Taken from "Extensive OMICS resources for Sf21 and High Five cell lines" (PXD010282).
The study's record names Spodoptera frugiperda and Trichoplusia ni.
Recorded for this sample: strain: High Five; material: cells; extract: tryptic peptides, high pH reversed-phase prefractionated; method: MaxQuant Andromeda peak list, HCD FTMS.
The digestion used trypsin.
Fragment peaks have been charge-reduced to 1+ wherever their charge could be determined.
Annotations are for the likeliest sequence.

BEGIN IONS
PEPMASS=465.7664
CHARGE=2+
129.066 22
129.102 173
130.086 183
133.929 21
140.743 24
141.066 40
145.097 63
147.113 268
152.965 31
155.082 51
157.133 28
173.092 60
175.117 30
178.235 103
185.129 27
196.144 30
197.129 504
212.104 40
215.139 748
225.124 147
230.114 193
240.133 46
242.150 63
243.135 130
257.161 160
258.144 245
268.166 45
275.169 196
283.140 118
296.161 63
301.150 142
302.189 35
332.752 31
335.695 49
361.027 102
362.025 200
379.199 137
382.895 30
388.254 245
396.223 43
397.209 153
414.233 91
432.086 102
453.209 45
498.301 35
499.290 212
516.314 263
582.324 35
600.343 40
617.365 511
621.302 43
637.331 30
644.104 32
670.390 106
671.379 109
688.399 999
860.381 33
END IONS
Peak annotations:
147.113	y1 +K
275.169	y2 +Q
388.254	y3 +I
516.314	y4 +Q
617.365	y5 +T
688.399	y6 +A
243.135	b2 +EL
129.102	y1-H2O
130.086	y1-NH3
257.161	y2-H2O
258.144	y2-NH3
498.301	y4-H2O
499.290	y4-NH3
600.343	y5-NH3
670.390	y6-H2O
671.379	y6-NH3
335.695	y6-H2O++
225.124	b2-H2O
296.161	b3-H2O
397.209	b4-H2O
215.139	a2
145.097	int AT-CO
155.082	int AT-H2O
157.133	int LA-CO
173.092	int AT
185.129	int LA
212.104	int TQ-H2O
230.114	int TQ
242.150	int QI
283.140	int ATQ-H2O
301.150	int ATQ
414.233	int LATQ
ID: ELATQIQK, near certain
Elemental formula: C40H71N11O14 | Mass error: +0.1 ppm | Share of listed intensity explained: 77% | Bond coverage: 6 of 7 | Order taken from the database: E1-L2